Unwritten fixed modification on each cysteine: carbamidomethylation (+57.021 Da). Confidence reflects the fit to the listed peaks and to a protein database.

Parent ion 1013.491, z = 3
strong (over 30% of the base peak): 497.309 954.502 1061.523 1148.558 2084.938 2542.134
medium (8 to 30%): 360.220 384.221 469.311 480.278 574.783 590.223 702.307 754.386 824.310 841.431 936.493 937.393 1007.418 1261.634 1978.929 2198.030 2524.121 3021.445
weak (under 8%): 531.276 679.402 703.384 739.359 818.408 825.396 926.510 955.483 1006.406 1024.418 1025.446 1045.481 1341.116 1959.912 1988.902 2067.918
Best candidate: LGVNLPCSLPFESM(ox)TDLSPFDDNIVNK
ID confidence: 90%
Competing matches: -
Elemental formula: C133H208N32O45S2 | Theoretical neutral mass: 3037.4413 Da | Cleavages seen: 10 of 26 | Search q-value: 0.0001 | Precursor neutral mass: 3037.451 Da
Fragment matches:
- y3, 360.220
- b4, 384.221
- a5, 469.311
- b5-NH3, 480.278
- b5, 497.309
- y9^2+, 531.276
- y10^2+, 574.783
- internal-PFDDNI, 702.307
- y13^2+, 739.359
- b7, 754.386
- b8, 841.431
- a9, 926.510
- b9-H2O, 936.493
- b9, 954.502
- y9, 1061.523
- y10, 1148.558
- y11, 1261.634
- b18-H2O, 1959.912
- y18-NH3, 2067.918
- y18, 2084.938
- y19, 2198.030
- y22-H2O, 2524.121
- y22, 2542.134

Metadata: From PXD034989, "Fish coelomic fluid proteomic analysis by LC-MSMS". Digestion was done with trypsin. Data were collected on timsTOF Pro.